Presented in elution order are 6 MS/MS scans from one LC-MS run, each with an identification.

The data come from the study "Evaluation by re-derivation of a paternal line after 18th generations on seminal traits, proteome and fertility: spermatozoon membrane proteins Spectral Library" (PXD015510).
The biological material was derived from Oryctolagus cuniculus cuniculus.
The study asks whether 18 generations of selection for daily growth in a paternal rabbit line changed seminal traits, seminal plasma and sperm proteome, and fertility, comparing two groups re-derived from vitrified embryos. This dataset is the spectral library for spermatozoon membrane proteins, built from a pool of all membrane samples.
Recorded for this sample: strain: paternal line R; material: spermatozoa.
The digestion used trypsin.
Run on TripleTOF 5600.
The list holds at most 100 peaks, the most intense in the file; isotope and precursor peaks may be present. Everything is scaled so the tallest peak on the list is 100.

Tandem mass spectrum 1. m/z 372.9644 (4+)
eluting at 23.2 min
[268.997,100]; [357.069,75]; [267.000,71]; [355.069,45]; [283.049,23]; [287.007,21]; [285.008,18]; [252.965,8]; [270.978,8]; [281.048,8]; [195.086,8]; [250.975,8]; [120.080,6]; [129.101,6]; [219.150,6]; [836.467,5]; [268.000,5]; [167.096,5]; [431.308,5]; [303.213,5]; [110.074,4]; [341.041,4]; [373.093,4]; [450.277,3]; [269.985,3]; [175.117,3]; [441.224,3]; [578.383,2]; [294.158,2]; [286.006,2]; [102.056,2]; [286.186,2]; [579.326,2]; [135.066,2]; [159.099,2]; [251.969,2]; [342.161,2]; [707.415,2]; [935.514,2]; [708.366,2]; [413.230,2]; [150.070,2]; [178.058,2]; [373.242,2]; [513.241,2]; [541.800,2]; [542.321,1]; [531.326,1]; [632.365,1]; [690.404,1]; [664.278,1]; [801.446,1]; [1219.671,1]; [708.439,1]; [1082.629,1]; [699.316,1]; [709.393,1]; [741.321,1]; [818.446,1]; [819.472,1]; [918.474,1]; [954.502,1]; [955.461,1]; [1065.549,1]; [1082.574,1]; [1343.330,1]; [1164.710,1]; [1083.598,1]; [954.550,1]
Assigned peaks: y2 (303.213), y3 (431.308), y4 (578.383), y5 (707.415), y6 (836.467), y7 (935.514), y8^2 (541.800), y9 (1219.671), y1-18 (129.101), y2-17 (286.186), y5-17 (690.404), y6-18 (818.446), y8-17 (1065.549), imm E (102.056), imm H (110.074), imm F (120.080)
First choice: LVGHFVEEFKRK (prob. 90%)
Modifications: none | Error: +2.4 ppm

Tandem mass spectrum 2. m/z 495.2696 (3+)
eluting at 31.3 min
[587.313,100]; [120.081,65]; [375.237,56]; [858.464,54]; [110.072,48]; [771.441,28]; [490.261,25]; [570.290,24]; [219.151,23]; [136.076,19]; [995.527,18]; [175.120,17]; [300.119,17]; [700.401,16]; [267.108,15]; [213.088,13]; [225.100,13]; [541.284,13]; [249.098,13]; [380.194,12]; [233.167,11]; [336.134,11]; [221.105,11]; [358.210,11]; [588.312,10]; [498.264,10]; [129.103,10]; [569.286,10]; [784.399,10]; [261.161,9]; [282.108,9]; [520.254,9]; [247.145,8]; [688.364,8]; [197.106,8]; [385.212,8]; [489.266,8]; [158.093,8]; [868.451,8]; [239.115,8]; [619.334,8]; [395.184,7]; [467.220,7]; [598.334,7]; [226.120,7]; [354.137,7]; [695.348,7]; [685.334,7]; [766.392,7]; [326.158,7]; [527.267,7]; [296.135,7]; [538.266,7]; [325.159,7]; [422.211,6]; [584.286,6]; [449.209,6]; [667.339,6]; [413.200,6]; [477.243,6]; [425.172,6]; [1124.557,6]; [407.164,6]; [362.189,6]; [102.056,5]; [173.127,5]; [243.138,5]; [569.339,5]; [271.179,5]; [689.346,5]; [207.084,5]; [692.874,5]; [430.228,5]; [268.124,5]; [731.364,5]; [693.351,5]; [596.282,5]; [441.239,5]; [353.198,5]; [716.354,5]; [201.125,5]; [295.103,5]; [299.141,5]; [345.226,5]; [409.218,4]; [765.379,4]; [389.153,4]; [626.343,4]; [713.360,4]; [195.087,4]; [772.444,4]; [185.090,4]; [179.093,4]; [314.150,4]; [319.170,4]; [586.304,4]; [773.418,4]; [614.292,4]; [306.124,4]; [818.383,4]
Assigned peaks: y1 (175.120), y3 (375.237), y4 (490.261), y5 (587.313), y6 (700.401), y7 (771.441), y8 (858.464), y9 (995.527), y9^2 (498.264), y10 (1124.557), y11^2 (619.334), y12^2 (692.874), b2 (247.145), b4 (489.266), b6 (713.360), b7 (784.399), y1-17 (158.093), y2-17 (271.179), y3-17 (358.210), y5-17 (570.290), b6-18 (695.348), b7-18 (766.392), a2 (219.151), internal-SL-28 (173.127), internal-PD-28 (185.090), internal-SL (201.125), internal-PD (213.088), internal-HS (225.100), internal-EH-28 (239.115), internal-EH-18 (249.098), internal-FL (261.161), internal-EH (267.108), internal-PDS-18 (282.108), internal-HSA (296.135), internal-PDS (300.119), internal-LEH (380.194), internal-HSAL (409.218), internal-LPDS (413.200), imm E (102.056), imm H (110.072), imm F (120.081), y5 iso1 (588.312), y7 iso1 (772.444)
First choice: VFLEHSALPDSLR (prob. 99%)
Modifications: none | Error: +2.6 ppm | Species: Oryctolagus cuniculus

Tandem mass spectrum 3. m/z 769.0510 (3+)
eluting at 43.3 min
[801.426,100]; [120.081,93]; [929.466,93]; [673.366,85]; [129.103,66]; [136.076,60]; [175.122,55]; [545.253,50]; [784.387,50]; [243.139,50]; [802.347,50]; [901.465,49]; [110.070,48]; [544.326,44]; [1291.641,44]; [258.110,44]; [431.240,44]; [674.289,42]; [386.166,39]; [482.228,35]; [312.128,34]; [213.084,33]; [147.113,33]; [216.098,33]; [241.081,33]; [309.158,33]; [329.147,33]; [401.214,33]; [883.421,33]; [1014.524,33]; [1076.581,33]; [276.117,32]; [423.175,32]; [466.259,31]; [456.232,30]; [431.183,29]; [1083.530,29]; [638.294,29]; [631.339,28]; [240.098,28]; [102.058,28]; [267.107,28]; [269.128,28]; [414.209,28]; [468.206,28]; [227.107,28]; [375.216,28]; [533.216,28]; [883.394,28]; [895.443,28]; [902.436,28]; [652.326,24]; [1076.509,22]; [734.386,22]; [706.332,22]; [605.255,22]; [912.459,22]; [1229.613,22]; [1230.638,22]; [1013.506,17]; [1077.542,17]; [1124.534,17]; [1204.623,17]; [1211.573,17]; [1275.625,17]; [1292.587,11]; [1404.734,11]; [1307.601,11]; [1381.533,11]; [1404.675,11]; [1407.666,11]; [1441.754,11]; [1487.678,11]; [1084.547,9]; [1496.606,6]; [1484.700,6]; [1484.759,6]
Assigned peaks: y1 (175.122), y3 (431.240), y4 (544.326), y5 (673.366), y6 (801.426), y6^2 (401.214), y7 (929.466), y9 (1204.623), y10 (1291.641), y11 (1404.734), b5 (545.253), b6 (674.289), b7 (802.347), b9 (1014.524), b11 (1229.613), y3-17 (414.209), y6-17 (784.387), y7-17 (912.459), y7-18^2 (456.232), b6-17^2 (329.147), b8-18 (883.421), b10-18 (1083.530), b11-18 (1211.573), b13-17 (1487.678), internal-SQ (216.098), internal-EQ-18 (240.098), internal-EQ (258.110), internal-QQE (386.166), imm F (120.081)
First choice: SKEEAEQVISQFQQEIQQR (prob. 98%)
Modifications: none | Error: -1.5 ppm | Species: Oryctolagus cuniculus

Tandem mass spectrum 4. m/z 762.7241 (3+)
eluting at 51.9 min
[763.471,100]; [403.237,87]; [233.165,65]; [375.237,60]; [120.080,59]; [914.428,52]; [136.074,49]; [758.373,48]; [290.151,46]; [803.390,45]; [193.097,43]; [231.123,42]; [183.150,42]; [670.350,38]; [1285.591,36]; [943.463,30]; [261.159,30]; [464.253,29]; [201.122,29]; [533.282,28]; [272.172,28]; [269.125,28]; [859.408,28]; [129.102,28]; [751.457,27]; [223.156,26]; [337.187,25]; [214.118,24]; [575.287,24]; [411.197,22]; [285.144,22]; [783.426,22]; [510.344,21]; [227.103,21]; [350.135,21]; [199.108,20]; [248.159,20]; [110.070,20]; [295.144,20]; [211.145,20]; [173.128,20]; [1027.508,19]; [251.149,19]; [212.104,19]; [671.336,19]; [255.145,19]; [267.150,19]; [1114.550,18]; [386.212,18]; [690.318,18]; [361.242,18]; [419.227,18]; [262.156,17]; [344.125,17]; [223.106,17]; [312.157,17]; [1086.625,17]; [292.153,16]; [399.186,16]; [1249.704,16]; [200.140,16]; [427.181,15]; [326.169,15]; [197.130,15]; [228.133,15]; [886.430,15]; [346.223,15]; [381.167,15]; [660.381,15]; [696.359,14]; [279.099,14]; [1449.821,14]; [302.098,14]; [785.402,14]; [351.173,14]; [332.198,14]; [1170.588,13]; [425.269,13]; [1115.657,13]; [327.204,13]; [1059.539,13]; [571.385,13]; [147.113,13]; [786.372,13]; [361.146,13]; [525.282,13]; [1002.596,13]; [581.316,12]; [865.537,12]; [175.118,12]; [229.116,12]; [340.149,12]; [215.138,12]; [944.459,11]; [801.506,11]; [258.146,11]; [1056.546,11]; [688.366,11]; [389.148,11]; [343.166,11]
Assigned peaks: y1 (175.118), y2 (272.172), y3 (386.212), y4 (533.282), y4^2 (267.150), y5 (670.350), y6 (783.426), y7 (943.463), y8 (1056.546), y9 (1170.588), y10 (1285.591), b2 (261.159), y2-17 (255.145), a2 (233.165), internal-IVN (327.204), imm H (110.070), imm F (120.080), y7 iso1 (944.459)
First choice: FIVNLGQDIDNLC(+57.02)LHFNPR isolated at M+1 (prob. 90%)
Modifications: carbamidomethylation on C13

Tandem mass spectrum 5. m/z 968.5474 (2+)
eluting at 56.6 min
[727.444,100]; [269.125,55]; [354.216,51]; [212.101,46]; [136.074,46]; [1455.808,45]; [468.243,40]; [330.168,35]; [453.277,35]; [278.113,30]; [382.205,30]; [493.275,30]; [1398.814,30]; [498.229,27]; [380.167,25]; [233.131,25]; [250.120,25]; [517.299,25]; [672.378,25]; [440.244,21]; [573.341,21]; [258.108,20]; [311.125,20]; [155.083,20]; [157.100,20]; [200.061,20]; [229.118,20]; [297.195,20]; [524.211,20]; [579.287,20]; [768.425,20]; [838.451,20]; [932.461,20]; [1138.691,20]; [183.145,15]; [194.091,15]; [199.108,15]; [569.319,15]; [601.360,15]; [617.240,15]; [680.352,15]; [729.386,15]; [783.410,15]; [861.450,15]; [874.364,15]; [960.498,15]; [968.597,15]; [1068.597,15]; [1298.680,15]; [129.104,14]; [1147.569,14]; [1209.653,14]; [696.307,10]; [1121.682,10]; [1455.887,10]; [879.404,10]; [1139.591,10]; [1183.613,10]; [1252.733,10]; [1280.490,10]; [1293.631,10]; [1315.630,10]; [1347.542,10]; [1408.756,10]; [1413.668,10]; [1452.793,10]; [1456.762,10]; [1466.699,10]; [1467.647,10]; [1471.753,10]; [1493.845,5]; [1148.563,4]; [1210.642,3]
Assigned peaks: y5 (517.299), y7 (727.444), y11 (1138.691), y13 (1398.814), y14 (1455.808), b2 (155.083), b3 (269.125), b4 (382.205), b12 (1209.653), y1-18 (129.104), y8-17 (838.451), a4 (354.216), internal-ADA (258.108), internal-PIADA (468.243), imm Y (136.074)
First choice: GPNIVGPYGLLQPIADAIK (prob. 90%)
Modifications: none | Error: -1.4 ppm

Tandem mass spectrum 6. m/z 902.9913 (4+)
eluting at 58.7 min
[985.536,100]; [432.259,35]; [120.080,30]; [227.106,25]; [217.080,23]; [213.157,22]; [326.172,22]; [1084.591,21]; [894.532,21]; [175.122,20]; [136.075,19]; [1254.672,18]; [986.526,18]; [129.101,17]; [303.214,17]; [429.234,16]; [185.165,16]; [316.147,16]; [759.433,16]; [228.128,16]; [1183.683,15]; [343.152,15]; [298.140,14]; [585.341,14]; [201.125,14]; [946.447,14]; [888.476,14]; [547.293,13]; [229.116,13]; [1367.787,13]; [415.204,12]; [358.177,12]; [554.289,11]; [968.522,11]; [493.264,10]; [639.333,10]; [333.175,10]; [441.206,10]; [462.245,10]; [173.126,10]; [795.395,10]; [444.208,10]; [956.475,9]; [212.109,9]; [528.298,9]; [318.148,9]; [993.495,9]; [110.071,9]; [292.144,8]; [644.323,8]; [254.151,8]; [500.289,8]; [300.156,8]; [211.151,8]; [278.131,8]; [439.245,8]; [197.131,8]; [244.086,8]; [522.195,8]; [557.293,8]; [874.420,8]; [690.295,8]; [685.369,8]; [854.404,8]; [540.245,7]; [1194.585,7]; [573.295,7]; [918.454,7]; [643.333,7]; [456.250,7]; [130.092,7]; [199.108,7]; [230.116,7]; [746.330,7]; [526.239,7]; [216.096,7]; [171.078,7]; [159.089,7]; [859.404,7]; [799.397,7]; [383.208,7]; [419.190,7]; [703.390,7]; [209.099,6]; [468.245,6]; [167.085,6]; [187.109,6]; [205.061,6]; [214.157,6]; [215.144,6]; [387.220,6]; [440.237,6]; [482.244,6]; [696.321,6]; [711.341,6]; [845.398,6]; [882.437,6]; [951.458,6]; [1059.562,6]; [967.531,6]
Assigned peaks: y1 (175.122), y2 (303.214), y3 (432.259), y4 (547.293), y6 (759.433), y7 (888.476), y8 (985.536), y8^2 (493.264), y9 (1084.591), y10 (1183.683), y12 (1367.787), b2 (213.157), b4 (429.234), b5 (528.298), y5-17 (643.333), y8-18 (967.531), y8-17 (968.522), b6-17 (639.333), b13-18^2 (703.390), b24-17^2 (1254.672), a2 (185.165), internal-VTD-18 (298.140), internal-VTD (316.147), internal-GLM(+15.99) (318.148), internal-VPE (326.172), internal-PIM(+15.99) (358.177), internal-TDVQ (444.208), imm H (110.071), imm Y (136.075)
First choice: IVTDVQISIGLM(+15.99)HAGYPIM(+15.99)GLLAVVPEVIDEKR (prob. 90%)
Modifications: oxidation on M12 and oxidation on M19 | Error: +0.1 ppm | Species: Oryctolagus cuniculus